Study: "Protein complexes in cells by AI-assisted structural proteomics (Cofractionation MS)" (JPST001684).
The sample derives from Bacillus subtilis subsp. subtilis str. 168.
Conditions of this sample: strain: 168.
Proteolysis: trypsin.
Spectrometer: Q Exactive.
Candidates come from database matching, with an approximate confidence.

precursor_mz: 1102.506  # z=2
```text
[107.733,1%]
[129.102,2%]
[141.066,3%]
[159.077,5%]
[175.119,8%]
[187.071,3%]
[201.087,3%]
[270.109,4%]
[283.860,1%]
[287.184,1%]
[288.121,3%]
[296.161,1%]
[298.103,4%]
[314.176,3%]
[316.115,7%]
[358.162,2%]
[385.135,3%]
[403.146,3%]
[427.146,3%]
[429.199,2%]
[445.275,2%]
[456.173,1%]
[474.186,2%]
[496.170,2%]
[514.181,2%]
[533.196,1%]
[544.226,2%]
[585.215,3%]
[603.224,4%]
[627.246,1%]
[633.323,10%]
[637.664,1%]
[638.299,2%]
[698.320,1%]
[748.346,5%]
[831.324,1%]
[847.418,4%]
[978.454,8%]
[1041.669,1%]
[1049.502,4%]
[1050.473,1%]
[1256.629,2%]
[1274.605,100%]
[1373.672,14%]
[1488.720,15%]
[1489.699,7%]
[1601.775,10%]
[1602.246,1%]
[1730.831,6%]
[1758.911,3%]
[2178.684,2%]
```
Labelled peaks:
175.12	y1
633.32	y5
748.35	y6
847.42	y7
978.45	y8
1049.50	y9
1274.61	y11
1373.67	y12
1488.72	y13
1601.78	y14
1730.83	y15
159.08	b2
288.12	b3
403.15	b4
474.19	b5
603.22	b6
831.32	b8
141.07	b2-H2O
270.11	b3-H2O
385.14	b4-H2O
456.17	b5-H2O
585.22	b6-H2O
187.07	N[Deamidated]A internal
201.09	AE internal
298.10	EN[Deamidated]A-H2O internal
316.12	EN[Deamidated]A internal
358.16	EID internal
429.20	N[Deamidated]AEI internal
Leading candidate: ASEN[Deamidated]AEIDVPQAMVDTELDR (firm, 99%)
Chemical formula: C90H146N24O38S
Monoisotopic mass: 2202.9951 Da
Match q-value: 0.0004
Order taken from the database: A1-S2, P10-Q11, T16-D19